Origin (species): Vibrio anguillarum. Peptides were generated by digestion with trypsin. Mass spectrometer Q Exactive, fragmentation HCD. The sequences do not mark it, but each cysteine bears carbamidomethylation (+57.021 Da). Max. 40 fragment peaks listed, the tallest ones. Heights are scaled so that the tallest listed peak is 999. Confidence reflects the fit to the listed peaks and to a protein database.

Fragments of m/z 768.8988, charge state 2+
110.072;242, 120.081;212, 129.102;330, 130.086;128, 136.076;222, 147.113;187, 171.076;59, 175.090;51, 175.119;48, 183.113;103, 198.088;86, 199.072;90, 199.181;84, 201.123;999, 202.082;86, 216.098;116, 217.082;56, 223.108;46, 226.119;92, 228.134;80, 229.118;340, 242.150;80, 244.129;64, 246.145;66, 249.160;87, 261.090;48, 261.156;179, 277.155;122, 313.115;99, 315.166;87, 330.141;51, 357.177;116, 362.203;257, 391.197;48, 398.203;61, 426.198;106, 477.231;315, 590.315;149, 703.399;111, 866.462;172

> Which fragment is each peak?
147.113 y1 +K; 261.156 y2 +N; 362.203 y3 +T; 477.231 y4 +D; 590.315 y5 +I; 703.399 y6 +L; 866.462 y7 +Y; 229.118 b2 +DL; 357.177 b3 +Q; 129.102 y1-H2O; 130.086 y1-NH3; 244.129 y2-NH3; 426.198 b4-H2O; 201.123 a2; 198.088 internal QS-H2O; 199.072 internal DT-H2O; 202.082 internal SN; 216.098 internal QS; 217.082 internal DT; 228.134 internal NI; 242.150 internal LQ; 249.160 internal IY-CO; 277.155 internal IY; 315.166 internal SNI; 330.141 internal QSN; 391.197 internal NIY; 136.076 Y immonium

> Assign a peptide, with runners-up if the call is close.
#1 DLQSNIYLIDTNK (prob. 0.99)

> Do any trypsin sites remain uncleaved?
The peptide contains none.

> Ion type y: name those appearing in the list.
y1, y2, y3, y4, y5, y6 and y7.